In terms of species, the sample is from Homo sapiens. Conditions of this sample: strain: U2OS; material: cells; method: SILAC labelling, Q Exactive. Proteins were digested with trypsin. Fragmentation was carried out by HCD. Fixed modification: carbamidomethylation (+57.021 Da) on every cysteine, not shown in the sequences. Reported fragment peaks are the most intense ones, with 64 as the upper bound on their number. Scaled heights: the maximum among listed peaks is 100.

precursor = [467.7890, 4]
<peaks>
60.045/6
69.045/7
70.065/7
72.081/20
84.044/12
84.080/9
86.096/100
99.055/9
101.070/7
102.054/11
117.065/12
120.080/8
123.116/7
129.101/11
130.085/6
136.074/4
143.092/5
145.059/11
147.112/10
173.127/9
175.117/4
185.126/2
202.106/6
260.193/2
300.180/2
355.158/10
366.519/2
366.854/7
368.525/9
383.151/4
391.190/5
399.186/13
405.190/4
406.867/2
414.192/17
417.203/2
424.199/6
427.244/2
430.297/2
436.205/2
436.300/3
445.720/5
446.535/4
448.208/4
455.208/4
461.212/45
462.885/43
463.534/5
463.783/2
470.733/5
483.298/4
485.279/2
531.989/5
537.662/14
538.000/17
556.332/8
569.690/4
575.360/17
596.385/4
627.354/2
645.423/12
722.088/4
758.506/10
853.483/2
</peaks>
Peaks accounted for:
y1 +K 147.112
y2 +I 260.193
y4 +GL 430.297
y6 +SK 645.423
y7 +L 758.506
y8 2+ +L 436.300
y15 3+ 537.662
y16 3+ +L 575.360
b2 +GS 145.059
b5 +LAR 485.279
b7 +AA 627.354
y1-H2O 129.101
y1-NH3 130.085
y10-NH3 2+ 556.332
a2 117.065
immonium S 60.045
immonium E-H2O 84.044
immonium K-NH3 84.080
immonium L/I 86.096
immonium Q 101.070
immonium E 102.054
y15 3+ isotope 538.000
Top candidate: GSLARAALQELLSKGLIK
Confidence: 99%
Competing matches: none in contention
Modifications: none
Molecular formula: C83H150N24O24
Calculated monoisotopic mass: 1867.1255 Da
Share of listed intensity explained: 47%
Bond coverage: 10 of 17
Source protein: Small ribosomal subunit protein eS25 (RPS25, P62851)
Residues: 81-98
Neutral mass: 1867.127 Da
Residues whose order the peaks leave open: G1-S2, A4-R5, L8-E10, S13-K14, G15-L16